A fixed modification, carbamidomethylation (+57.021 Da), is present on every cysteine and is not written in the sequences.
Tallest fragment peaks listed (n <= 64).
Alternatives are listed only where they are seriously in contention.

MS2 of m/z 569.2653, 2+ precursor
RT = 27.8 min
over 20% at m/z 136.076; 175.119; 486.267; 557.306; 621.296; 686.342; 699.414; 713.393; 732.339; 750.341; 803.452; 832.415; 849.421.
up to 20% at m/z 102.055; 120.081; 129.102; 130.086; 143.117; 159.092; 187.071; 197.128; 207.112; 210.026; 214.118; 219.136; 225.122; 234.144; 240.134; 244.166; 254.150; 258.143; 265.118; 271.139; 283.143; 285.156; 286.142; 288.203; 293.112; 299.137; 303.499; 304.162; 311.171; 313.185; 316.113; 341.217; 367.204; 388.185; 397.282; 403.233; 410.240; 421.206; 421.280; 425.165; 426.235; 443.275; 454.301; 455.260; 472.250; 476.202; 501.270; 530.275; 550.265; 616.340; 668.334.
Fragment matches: y1 +R (175.12) | y2 +E (304.16) | y3 +V (403.23) | y4 +M[Oxidation] (550.27) | y5 +A (621.30) | y6 +E (750.34) | b2 +[Gln->pyro-Glu]-QL (225.12) | b3 +Y (388.19) | y4-CH4SO (486.27) | y5-CH4SO (557.31) | y6-CH4SO (686.34) | y6-H2O (732.34) | b2-H2O (207.11) | a2 (197.13) | immonium E (102.06) | immonium Y (136.08)
Peptide matches:
- [Gln->pyro-Glu]-QLYEAM[Oxidation]VER (prob. 99%)
Modifications: cyclisation to pyroglutamate on the N-terminus and oxidation on M6 | Chemical formula: C49H76N12O17S | Monoisotopic mass: 1136.5172 Da | Error: -1.0 ppm | Share of listed intensity explained: 48% | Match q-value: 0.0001 | Source protein: DUF3119 family protein (CHLRE_07g323600v5, A8I7F2) | Taxon: Chlamydomonas reinhardtii | Neutral mass: 1136.516 Da | Residues the ladder does not order: Q1-L2

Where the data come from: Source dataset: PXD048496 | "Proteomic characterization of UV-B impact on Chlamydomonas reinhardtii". Sample source (organism): Chlamydomonas reinhardtii. Protease: trypsin. The instrument in this experiment was Q Exactive HF.